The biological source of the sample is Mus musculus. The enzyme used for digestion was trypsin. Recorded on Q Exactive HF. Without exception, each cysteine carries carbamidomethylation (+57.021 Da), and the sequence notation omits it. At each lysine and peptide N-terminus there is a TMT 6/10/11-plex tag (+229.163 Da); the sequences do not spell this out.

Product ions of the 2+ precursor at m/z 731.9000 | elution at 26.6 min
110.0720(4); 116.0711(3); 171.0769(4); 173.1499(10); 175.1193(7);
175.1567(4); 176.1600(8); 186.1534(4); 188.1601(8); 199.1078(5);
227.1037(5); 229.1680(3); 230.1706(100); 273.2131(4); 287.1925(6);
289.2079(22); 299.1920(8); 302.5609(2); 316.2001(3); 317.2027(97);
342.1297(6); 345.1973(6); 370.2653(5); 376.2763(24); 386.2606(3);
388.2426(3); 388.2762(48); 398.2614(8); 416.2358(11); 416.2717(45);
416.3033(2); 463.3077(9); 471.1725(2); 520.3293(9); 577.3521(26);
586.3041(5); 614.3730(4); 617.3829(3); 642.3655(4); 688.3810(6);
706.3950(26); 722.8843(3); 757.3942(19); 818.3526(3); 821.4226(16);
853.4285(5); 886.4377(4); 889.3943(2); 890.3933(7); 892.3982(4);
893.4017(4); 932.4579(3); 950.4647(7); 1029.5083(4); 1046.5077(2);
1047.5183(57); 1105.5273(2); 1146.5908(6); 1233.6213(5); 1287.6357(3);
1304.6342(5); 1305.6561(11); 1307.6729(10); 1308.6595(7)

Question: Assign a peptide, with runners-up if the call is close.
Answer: SVPEDEGGSK
Confidence in the match: high, 99%
Other contenders: none found

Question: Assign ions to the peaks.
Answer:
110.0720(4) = n/a; 116.0711(3) = n/a; 171.0769(4) = n/a; 173.1499(10) = n/a; 175.1193(7) = n/a;
175.1567(4) = n/a; 176.1600(8) = n/a; 186.1534(4) = n/a; 188.1601(8) = n/a; 199.1078(5) = int. PE-CO;
227.1037(5) = int. PE; 229.1680(3) = n/a; 230.1706(100) = tag ion; 273.2131(4) = n/a; 287.1925(6) = n/a;
289.2079(22) = a1; 299.1920(8) = n/a; 302.5609(2) = n/a; 316.2001(3) = n/a; 317.2027(97) = b1;
342.1297(6) = int. PED; 345.1973(6) = n/a; 370.2653(5) = n/a; 376.2763(24) = y1; 386.2606(3) = n/a;
388.2426(3) = n/a; 388.2762(48) = a2; 398.2614(8) = b2-H2O; 416.2358(11) = n/a; 416.2717(45) = b2;
416.3033(2) = n/a; 463.3077(9) = y2; 471.1725(2) = int. PEDE; 520.3293(9) = y3; 577.3521(26) = y4;
586.3041(5) = n/a; 614.3730(4) = a4; 617.3829(3) = n/a; 642.3655(4) = b4; 688.3810(6) = y5-H2O;
706.3950(26) = y5; 722.8843(3) = parent-H2O++; 757.3942(19) = b5; 818.3526(3) = n/a; 821.4226(16) = y6;
853.4285(5) = n/a; 886.4377(4) = b6; 889.3943(2) = n/a; 890.3933(7) = n/a; 892.3982(4) = n/a;
893.4017(4) = n/a; 932.4579(3) = y7-H2O; 950.4647(7) = y7; 1029.5083(4) = y8-H2O; 1046.5077(2) = n/a;
1047.5183(57) = y8; 1105.5273(2) = n/a; 1146.5908(6) = y9; 1233.6213(5) = n/a; 1287.6357(3) = n/a;
1304.6342(5) = n/a; 1305.6561(11) = n/a; 1307.6729(10) = n/a; 1308.6595(7) = n/a

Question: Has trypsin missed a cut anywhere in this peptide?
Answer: No missed sites.

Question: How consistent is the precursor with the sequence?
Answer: Compared with the calculated m/z (731.8931), the error amounts to +9.4 ppm.

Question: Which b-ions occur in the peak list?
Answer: b1, b2, b4, b5 and b6.